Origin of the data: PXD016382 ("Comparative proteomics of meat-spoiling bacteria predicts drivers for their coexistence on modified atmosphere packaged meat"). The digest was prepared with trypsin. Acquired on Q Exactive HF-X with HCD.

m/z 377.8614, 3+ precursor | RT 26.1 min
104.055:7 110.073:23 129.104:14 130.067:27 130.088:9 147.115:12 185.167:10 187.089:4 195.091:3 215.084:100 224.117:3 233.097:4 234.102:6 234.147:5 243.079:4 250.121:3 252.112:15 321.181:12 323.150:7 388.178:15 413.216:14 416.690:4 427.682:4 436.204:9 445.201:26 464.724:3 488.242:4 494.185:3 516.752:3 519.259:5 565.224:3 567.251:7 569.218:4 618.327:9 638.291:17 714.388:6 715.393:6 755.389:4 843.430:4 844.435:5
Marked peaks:
519.259 → y4
618.327 → y5 +V
755.389 → y6 +H
516.752 → y8++ +NY
110.073 → immonium H
Peptide: VNYHVENTR (0.90)
PTMs: none
Molecular formula: C48H74N16O16
Explained intensity: 10%
Protein match: DNA-directed RNA polymerase subunit alpha (rpoA, A0AB35G077)
Residues: 176-184
Taxon: Leuconostoc gelidum
Measured neutral mass: 1130.562 Da
Residues whose order the peaks leave open: N2-Y3, E6-R9